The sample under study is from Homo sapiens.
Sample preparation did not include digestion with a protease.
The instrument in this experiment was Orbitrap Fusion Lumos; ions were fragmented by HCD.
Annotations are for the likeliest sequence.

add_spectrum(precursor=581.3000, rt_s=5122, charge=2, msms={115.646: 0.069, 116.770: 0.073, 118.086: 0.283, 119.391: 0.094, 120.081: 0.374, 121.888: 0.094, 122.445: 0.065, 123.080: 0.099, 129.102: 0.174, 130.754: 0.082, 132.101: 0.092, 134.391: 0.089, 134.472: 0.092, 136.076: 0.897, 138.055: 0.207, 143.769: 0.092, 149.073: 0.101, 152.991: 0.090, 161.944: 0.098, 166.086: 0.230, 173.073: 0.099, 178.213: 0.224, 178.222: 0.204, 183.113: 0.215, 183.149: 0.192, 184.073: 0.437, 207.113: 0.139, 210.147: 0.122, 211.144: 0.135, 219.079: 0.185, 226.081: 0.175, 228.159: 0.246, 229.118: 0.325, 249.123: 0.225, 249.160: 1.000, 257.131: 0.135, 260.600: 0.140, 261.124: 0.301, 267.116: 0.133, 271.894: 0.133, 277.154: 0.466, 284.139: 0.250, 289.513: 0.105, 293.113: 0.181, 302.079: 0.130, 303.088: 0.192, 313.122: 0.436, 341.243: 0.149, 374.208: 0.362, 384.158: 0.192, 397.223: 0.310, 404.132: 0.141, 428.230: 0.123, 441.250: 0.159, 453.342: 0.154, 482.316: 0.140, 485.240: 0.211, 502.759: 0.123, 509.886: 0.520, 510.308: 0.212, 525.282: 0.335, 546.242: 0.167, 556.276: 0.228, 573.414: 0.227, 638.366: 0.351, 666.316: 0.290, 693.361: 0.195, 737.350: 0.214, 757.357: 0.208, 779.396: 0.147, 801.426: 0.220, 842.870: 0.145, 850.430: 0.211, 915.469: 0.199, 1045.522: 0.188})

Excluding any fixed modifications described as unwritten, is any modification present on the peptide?
No modifications to list.

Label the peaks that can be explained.
m/z 118.086: y1
m/z 136.076: Y immonium
m/z 183.149: a2
m/z 211.144: b2
m/z 229.118: y2-H2O
m/z 397.223: b3
m/z 482.316: a4
m/z 510.308: b4
m/z 638.366: b5
m/z 801.426: b6
m/z 915.469: b7

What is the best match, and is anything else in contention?
IPWLQYNEV - 99%
Likely interfering peptide: IYEPYLAM[+15.9949]F/2 at m/z 581.78, with y1 166.086, b2 277.154, y2 313.122, y3 384.158, b5 666.316, y6 757.357, b6 779.396, b7 850.430